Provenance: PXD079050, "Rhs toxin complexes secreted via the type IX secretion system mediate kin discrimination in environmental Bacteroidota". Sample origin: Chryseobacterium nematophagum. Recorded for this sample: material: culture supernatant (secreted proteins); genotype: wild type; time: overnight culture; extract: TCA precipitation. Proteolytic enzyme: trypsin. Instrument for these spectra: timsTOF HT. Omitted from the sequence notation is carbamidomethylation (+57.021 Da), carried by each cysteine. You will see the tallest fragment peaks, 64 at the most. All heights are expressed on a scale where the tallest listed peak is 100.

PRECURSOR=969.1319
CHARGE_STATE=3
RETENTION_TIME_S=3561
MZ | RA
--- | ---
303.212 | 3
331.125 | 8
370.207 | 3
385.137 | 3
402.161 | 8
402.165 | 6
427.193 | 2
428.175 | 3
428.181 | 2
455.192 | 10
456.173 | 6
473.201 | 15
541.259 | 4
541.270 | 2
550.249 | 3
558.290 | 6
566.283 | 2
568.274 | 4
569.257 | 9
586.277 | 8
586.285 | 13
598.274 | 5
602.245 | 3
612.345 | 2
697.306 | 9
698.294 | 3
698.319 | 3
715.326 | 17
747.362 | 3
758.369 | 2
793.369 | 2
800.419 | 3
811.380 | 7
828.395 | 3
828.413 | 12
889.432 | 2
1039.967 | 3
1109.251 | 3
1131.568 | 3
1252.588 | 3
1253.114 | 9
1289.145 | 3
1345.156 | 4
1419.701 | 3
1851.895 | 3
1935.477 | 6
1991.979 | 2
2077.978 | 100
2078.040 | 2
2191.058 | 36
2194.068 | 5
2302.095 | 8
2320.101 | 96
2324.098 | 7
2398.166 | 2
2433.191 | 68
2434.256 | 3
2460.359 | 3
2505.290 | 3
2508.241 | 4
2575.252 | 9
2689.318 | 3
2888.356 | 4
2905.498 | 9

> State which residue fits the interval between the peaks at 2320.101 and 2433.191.
Taking the difference yields 113.090, in agreement with leucine or isoleucine (L/I), residue mass 113.084.

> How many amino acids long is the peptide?
It contains 25 residues.

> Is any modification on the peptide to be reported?
No.

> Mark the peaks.
303.212 y2
747.362 y6
889.432 y8
1131.568 y10
566.283 y10 2+
1851.895 y15
2077.978 y17
2191.058 y18
2320.101 y19
2433.191 y20
2575.252 y22
2689.318 y23
1345.156 y23 2+
331.125 b3
402.161 b4
473.201 b5
586.285 b6
715.326 b7
828.413 b8
2302.095 y19-H2O
385.137 b4-NH3
455.192 b5-H2O
456.173 b5-NH3
568.274 b6-H2O
569.257 b6-NH3
697.306 b7-H2O
698.294 b7-NH3
811.380 b8-NH3
558.290 a6
800.419 a8
370.207 int NAAI
598.274 int PEEEL

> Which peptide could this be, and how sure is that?
SENAAIEIPEEELYWIEAAEEADRK
Estimated confidence: 0.99

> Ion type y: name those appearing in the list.
y2, y6, y8, y10, y15, y17, y18, y19, y20, y22 and y23.

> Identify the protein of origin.
T9SS C-terminal target domain-containing protein (D1632_09290, A0A3M7LDS2), residues 250 to 274; number of other genes with the same peptide: 1.

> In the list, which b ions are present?
b3, b4, b5, b6, b7 and b8.